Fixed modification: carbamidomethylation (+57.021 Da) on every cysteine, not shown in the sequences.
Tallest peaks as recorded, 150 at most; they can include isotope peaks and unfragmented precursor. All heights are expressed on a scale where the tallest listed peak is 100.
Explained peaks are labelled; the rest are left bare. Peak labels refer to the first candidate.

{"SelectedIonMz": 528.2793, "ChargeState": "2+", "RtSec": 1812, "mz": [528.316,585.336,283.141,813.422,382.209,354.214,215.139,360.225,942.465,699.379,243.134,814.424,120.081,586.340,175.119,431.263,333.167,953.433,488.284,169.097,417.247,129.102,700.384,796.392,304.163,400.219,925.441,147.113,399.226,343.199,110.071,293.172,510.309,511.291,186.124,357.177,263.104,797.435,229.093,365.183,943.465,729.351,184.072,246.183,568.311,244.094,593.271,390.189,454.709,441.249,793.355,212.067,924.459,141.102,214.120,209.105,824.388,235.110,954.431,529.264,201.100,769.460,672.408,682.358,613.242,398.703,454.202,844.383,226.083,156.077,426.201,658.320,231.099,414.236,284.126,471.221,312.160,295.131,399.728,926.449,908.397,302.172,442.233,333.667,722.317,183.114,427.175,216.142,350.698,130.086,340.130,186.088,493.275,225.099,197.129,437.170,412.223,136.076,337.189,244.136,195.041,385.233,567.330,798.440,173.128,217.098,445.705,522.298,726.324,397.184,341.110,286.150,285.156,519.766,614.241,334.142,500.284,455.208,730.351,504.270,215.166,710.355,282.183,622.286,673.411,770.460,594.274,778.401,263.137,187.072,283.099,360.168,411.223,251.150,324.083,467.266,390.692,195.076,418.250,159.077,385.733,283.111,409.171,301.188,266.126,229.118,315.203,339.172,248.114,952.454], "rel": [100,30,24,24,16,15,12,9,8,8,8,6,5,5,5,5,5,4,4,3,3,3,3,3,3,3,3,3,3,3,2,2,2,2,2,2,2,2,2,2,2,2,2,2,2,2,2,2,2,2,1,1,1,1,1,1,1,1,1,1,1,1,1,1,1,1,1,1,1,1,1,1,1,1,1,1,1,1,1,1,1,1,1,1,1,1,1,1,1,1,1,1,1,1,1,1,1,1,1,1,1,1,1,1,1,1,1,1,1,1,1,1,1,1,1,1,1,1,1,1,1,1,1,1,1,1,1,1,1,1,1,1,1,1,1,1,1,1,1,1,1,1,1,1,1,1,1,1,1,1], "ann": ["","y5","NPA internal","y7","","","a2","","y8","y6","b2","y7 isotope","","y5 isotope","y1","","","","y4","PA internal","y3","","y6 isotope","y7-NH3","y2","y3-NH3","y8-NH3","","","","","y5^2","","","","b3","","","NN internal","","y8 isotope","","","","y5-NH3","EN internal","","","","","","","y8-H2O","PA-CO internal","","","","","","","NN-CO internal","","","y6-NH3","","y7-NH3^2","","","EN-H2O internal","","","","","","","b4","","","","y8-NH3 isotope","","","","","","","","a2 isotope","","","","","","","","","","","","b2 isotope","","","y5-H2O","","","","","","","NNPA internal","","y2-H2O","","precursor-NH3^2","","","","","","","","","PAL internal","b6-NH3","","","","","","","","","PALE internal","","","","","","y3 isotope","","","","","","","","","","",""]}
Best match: LENNPALER
Estimated probability: 0.99
Molecular formula: C44H74N14O16
Calculated mass: 1054.5407 Da
Precursor error: +3.1 ppm
Bonds covered: 8 of 8
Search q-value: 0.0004
Organism: Danio rerio
Precursor neutral mass: 1054.544 Da

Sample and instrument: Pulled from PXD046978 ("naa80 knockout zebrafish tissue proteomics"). The sample comes from Danio rerio. Sample conditions: material: gut; genotype: wild type. The enzyme used for digestion was trypsin. MS/MS on Orbitrap Exploris 480, fragmentation by HCD.